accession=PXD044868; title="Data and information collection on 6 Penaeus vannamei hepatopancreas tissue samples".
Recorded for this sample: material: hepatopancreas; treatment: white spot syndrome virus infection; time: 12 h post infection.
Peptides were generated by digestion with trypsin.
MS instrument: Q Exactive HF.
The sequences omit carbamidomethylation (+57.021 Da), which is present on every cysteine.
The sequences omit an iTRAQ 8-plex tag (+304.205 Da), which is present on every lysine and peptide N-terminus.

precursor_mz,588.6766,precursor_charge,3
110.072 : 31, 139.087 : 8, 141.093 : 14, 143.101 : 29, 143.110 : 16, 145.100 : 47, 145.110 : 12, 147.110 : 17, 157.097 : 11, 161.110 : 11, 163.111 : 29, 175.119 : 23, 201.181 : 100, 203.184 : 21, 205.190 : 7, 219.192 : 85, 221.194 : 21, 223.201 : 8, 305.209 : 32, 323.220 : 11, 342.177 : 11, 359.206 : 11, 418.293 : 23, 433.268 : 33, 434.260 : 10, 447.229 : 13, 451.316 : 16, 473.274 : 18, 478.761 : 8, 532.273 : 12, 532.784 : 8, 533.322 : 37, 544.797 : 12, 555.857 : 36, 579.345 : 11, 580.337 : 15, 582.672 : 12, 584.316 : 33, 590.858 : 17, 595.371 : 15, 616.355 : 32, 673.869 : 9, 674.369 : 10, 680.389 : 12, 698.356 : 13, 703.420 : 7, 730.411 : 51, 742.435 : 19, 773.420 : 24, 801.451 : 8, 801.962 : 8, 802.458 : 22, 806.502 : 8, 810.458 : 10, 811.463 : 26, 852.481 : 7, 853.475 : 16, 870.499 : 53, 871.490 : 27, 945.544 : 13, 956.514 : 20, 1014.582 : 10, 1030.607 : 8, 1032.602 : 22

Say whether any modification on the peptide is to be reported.
No, none.

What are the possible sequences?
LDTKNPGAPSR
Confidence: near certain, 99%

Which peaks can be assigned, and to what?
y(1) (175.119) | y(3) (359.206) | y(6) (584.316) | y(7) (698.356) | y(9) 2+ (616.355) | y(10) 2+ (673.869) | b(1) (418.293) | b(2) (533.322) | b(5) 2+ (590.858) | b(8) 2+ (703.420) | y(3)-NH3 (342.177) | precursor-H2O 3+ (582.672) | y(10) 2+ 13C (674.369)

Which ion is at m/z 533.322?
m/z 533.322 corresponds to b(2), i.e. the first 2 residues (LD), charge 1+.

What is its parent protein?
RRM domain-containing protein (C7M84_016727, A0A3R7PAJ9), residues 19 to 29.